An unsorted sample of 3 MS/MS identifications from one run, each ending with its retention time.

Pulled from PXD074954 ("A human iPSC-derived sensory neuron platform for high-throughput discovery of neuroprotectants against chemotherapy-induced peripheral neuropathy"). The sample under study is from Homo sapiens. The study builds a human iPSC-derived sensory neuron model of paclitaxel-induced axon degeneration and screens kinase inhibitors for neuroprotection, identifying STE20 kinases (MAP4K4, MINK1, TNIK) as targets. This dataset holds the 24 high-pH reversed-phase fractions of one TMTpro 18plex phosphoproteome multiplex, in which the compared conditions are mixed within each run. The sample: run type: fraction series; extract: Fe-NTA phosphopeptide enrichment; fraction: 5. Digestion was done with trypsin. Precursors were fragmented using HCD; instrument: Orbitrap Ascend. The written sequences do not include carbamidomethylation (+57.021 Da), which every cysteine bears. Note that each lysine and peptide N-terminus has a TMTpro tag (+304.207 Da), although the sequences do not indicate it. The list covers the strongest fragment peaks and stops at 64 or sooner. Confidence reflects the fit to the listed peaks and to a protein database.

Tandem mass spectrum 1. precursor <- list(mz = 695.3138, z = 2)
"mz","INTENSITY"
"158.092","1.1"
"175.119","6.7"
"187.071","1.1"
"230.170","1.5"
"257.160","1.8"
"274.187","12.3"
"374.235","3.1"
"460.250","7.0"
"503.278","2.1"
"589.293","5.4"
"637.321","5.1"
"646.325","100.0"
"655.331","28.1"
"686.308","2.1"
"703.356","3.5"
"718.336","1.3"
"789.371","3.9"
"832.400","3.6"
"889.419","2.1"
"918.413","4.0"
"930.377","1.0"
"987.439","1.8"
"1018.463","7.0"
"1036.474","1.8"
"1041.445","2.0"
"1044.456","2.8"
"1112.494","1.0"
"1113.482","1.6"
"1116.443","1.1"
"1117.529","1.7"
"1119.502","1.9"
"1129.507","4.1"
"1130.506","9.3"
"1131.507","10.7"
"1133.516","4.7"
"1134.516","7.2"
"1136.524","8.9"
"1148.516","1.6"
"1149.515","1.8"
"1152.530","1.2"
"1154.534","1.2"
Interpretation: S(+79.97)EAEEGEVR 0.99
Marked peaks:
ion	m/z
y1-NH3	158.092
y1	175.119
internal-EG	187.071
y2-NH3	257.160
y2	274.187
y4	460.250
b2-H3PO4	503.278
y5	589.293
p-H3PO4^2+	646.325
p-H2O^2+	686.308
b4-H3PO4	703.356
y6	718.336
y7	789.371
b5-H3PO4	832.400
b6-H3PO4	889.419
y8	918.413
b5	930.377
b7-H3PO4	1018.463
b7	1116.443
b8-H3PO4	1117.529
RT (min): 27.1

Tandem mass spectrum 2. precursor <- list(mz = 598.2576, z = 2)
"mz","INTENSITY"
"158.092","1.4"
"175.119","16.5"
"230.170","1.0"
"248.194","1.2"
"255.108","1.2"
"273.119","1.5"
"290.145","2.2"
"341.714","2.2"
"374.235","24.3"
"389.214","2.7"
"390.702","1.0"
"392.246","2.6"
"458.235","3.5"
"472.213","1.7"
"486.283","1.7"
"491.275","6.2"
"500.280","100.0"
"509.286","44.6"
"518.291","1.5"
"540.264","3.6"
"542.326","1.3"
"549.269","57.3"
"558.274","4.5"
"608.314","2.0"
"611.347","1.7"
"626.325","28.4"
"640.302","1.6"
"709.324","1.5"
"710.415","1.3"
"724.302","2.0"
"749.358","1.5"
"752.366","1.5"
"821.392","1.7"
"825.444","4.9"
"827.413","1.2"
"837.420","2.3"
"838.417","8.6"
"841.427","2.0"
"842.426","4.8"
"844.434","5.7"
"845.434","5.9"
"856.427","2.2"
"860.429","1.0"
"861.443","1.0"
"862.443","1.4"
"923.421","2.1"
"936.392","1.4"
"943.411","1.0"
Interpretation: S(+79.97)PAS(+79.97)VDR 0.99
Marked peaks:
ion	m/z
y1-NH3	158.092
y1	175.119
y2-NH3	273.119
y2	290.145
y3	389.214
y4-H3PO4	458.235
b1	472.213
b3-H3PO4	542.326
p-H3PO4^2+	549.269
y6-H3PO4	626.325
b3	640.302
b4-H3PO4	709.324
y6	724.302
b6-H3PO4	923.421
RT (min): 27.6

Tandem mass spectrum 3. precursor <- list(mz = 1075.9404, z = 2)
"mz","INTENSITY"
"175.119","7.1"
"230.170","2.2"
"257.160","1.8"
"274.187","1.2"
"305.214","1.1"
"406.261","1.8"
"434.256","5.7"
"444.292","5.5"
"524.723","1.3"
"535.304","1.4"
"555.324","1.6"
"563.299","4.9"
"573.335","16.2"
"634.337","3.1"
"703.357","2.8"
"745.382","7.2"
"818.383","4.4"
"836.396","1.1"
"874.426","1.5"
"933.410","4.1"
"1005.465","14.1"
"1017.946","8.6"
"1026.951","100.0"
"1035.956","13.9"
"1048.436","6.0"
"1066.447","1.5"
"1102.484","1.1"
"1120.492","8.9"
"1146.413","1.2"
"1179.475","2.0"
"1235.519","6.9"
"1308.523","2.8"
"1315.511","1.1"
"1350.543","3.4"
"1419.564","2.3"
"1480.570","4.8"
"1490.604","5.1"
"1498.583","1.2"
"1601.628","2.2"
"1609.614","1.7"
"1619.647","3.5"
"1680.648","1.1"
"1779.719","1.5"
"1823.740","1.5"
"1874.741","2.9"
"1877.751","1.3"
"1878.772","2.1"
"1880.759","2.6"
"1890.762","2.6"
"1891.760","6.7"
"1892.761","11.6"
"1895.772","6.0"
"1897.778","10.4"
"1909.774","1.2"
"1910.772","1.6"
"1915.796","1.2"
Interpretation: EEAS(+79.97)DDDMEGDEAVVR 0.99
Marked peaks:
ion	m/z
y1	175.119
y2-NH3	257.160
y2	274.187
tag ion	305.214
a1	406.261
b1	434.256
y4	444.292
a2	535.304
y5-H2O	555.324
b2	563.299
y5	573.335
b3	634.337
b4-H3PO4	703.357
y7	745.382
b5-H3PO4	818.383
y8	874.426
b6-H3PO4	933.410
y9	1005.465
p-H3PO4^2+	1026.951
b7-H3PO4	1048.436
y10-H2O	1102.484
y10	1120.492
b7	1146.413
b8-H3PO4	1179.475
y11	1235.519
b9-H3PO4	1308.523
y12	1350.543
y13-H3PO4	1419.564
b11-H3PO4	1480.570
y14-H3PO4	1490.604
b12-H3PO4	1609.614
y15-H3PO4	1619.647
b13-H3PO4	1680.648
b14-H3PO4	1779.719
b15-H3PO4	1878.772
RT (min): 37.8